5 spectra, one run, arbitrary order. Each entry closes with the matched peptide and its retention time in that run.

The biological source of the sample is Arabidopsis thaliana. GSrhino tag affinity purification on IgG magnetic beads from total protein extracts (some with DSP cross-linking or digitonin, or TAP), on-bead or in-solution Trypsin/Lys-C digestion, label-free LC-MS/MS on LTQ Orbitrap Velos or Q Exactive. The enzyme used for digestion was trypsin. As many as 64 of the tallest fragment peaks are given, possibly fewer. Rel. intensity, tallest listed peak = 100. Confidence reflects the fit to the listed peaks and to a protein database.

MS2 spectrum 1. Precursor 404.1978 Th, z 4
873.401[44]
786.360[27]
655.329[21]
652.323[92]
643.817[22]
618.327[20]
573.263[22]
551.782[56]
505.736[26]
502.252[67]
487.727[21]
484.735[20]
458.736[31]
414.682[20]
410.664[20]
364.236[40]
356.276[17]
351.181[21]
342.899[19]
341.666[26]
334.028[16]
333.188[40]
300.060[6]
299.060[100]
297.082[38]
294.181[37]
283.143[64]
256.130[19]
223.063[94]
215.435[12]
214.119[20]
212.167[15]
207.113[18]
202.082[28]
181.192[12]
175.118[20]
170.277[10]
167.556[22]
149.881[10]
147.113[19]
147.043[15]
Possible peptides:
1) YFSNVSVRDDHFK (confidence 99%)
Annotated peaks: {"y1 +K": 147.113, "y2 +F": 294.181, "y7²⁺": 458.736, "y8²⁺ +S": 502.252, "y9²⁺ +V": 551.782, "y11²⁺ +SN": 652.323, "a2": 283.143}
Recorded at 33.2 min

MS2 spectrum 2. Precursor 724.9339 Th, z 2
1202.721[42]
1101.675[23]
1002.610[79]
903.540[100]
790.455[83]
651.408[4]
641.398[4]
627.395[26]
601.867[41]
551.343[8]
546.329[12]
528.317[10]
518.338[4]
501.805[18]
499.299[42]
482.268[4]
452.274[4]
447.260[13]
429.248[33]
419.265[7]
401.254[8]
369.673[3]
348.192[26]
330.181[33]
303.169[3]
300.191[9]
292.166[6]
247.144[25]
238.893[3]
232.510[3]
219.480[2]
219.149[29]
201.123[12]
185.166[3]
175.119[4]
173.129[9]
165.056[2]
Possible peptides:
1) FVTVVIYKPVQR (confidence 99%)
Annotated peaks: {"y1 +R": 175.119, "y4 +PVQ": 499.299, "y5 +K": 627.395, "y6 +Y": 790.455, "y7 +I": 903.540, "y7²⁺": 452.274, "y8 +V": 1002.610, "y8²⁺": 501.805, "y9 +V": 1101.675, "y9²⁺": 551.343, "y10 +T": 1202.721, "y10²⁺": 601.867, "b2 +FV": 247.144, "b3 +T": 348.192, "b4 +V": 447.260, "b5 +V": 546.329, "y4-NH3": 482.268, "b3-H2O": 330.181, "b4-H2O": 429.248, "b5-H2O": 528.317, "b6-H2O": 641.398, "a2": 219.149, "a4": 419.265, "internal VT-CO": 173.129, "internal VT": 201.123, "internal YK": 292.166, "internal VTV": 300.191}
Recorded at 39.1 min

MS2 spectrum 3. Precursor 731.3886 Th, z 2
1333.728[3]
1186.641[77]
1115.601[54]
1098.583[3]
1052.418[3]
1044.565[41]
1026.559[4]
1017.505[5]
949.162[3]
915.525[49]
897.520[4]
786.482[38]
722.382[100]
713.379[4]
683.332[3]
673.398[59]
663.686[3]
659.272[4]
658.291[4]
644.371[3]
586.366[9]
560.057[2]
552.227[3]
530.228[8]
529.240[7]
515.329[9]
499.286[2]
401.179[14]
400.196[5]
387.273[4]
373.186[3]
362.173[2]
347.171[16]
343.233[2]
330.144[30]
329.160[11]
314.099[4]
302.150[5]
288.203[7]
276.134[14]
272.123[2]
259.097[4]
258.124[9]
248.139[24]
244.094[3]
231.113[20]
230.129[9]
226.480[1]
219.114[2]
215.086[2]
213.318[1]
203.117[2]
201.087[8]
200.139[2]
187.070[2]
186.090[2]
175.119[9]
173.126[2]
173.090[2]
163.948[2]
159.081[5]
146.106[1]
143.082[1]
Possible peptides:
1) QFAAEEISAQVLR (confidence 99%)
Annotated peaks: {"y1 +R": 175.119, "y2 +L": 288.203, "y3 +V": 387.273, "y4 +Q": 515.329, "y5 +A": 586.366, "y6 +S": 673.398, "y7 +I": 786.482, "y8 +E": 915.525, "y9 +E": 1044.565, "y10 +A": 1115.601, "y11 +A": 1186.641, "b2 +QF": 276.134, "b3 +A": 347.171, "y8-H2O": 897.520, "y9-H2O": 1026.559, "y10-NH3": 1098.583, "b2-H2O": 258.124, "b3-H2O": 329.160, "b3-NH3": 330.144, "b4-H2O": 400.196, "b4-NH3": 401.179, "b5-H2O": 529.240, "b5-NH3": 530.228, "b6-NH3": 659.272, "a2": 248.139, "parent-H2O²⁺": 722.382, "internal AA": 143.082, "internal AE-CO": 173.090, "internal AE": 201.087, "internal FA": 219.114, "internal AAE": 272.123}
Recorded at 42.7 min

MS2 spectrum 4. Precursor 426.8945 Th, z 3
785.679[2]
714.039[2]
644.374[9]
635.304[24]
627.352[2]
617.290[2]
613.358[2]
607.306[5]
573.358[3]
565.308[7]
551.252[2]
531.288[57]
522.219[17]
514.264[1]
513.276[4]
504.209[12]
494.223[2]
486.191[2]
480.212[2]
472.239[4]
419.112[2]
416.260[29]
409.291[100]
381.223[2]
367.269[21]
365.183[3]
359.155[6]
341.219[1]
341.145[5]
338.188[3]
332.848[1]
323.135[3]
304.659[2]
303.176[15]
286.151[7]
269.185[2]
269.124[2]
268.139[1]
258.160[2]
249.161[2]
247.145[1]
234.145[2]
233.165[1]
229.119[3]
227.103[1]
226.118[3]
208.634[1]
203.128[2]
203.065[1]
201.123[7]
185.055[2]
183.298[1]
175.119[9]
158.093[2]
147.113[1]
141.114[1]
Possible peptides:
1) DDKYLLDLQR (confidence 98%)
Annotated peaks: {"y1 +R": 175.119, "y2 +Q": 303.176, "y3 +L": 416.260, "y3²⁺": 208.634, "y4 +D": 531.288, "y5 +L": 644.374, "b3 +DDK": 359.155, "b4 +Y": 522.219, "b5 +L": 635.304, "y1-NH3": 158.093, "y2-NH3": 286.151, "y4-H2O": 513.276, "y4-NH3": 514.264, "y5-NH3": 627.352, "b3-H2O": 341.145, "b4-H2O": 504.209, "b5-H2O": 617.290, "a2": 203.065, "a4": 494.223, "a5": 607.306, "internal LD-CO": 201.123, "internal LD": 229.119}
Recorded at 38.2 min

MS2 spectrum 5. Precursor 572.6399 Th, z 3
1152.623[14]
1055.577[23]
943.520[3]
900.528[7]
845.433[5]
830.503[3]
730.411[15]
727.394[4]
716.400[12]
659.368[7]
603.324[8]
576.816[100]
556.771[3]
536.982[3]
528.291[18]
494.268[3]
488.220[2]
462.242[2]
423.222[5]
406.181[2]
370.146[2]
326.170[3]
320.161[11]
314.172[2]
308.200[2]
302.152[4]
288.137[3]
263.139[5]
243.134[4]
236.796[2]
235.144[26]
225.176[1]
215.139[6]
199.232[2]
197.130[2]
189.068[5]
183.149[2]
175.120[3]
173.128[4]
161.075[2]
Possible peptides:
1) YVGMLPPLDAPHHLR (confidence 99%)
Annotated peaks: {"y1 +R": 175.120, "y5": 659.368, "y6 +A": 730.411, "y7 +D": 845.433, "y7²⁺": 423.222, "y9 +PL": 1055.577, "y9²⁺": 528.291, "y10 +P": 1152.623, "y10²⁺": 576.816, "y13²⁺ +GML": 727.394, "b2 +YV": 263.139, "b3 +G": 320.161, "b3-H2O": 302.152, "a2": 235.144, "internal GM-CO": 161.075, "internal GM": 189.068, "internal VGM": 288.137, "internal PLD": 326.170}
Recorded at 40.1 min